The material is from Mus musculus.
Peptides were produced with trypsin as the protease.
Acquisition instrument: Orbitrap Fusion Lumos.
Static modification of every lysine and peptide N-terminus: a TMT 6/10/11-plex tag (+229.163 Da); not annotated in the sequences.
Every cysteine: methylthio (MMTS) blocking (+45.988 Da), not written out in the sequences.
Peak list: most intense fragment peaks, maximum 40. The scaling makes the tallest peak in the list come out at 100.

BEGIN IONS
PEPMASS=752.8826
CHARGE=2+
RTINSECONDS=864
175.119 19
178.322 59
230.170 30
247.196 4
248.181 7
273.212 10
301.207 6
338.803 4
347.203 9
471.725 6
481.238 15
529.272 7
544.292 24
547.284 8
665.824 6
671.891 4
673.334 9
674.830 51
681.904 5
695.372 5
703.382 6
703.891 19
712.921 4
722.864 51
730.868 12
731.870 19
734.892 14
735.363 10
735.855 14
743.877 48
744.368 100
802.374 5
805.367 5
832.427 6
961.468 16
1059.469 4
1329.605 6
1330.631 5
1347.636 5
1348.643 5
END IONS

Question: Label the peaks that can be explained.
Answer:
parent-NH3²⁺	744.368
parent-H2O²⁺	743.877
cleaved tag	230.170
b4	544.292
y1	175.119
y8	961.468
y8²⁺	481.238
a1	273.212
y3	347.203
b5	673.334
y5	547.284
y5-H2O	529.272
y6	703.382
b1	301.207
b11²⁺	665.824
y7	832.427
b11	1330.631
b6	802.374
y9-NH3	1059.469

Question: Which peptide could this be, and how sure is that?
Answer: AGADEERAETAR [99%]